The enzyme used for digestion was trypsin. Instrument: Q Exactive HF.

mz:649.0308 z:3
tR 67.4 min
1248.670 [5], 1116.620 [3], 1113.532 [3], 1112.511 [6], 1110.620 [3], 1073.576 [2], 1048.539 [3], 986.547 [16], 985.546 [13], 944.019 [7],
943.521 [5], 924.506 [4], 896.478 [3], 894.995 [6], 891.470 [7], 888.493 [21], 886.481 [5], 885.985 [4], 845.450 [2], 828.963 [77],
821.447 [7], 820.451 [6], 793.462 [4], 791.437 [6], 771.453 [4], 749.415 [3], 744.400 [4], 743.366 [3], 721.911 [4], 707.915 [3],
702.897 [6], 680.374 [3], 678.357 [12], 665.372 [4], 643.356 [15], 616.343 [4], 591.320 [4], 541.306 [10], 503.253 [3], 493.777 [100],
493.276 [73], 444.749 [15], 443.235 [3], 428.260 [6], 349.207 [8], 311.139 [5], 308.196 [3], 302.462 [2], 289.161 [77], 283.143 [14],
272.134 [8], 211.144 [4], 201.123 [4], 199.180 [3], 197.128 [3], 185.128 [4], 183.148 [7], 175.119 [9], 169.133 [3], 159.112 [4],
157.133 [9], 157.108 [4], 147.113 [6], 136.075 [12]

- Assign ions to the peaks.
  175.119  y1
289.161  y2
503.253  y4
616.343  y5
744.400  y6
891.470  y7
1248.670  y10
702.897  y11++
845.450  y14++
894.995  y15++
541.306  b5
349.207  b6++
665.372  b11++
721.911  b12++
771.453  b13++
828.963  b14++
885.985  b15++
157.108  y1-H2O
272.134  y2-NH3
986.547  y8-H2O
493.777  y8-H2O++
886.481  y15-NH3++
680.374  b6-NH3
924.506  b8-NH3
820.451  b14-NH3++
643.356  precursor-NH3+++

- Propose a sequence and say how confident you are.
  RVVADRPFIFQIVDNR [99%]

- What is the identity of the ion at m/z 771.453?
  m/z 771.453 = b13++; the first 13 residues (RVVADRPFIFQIV), charge 2+.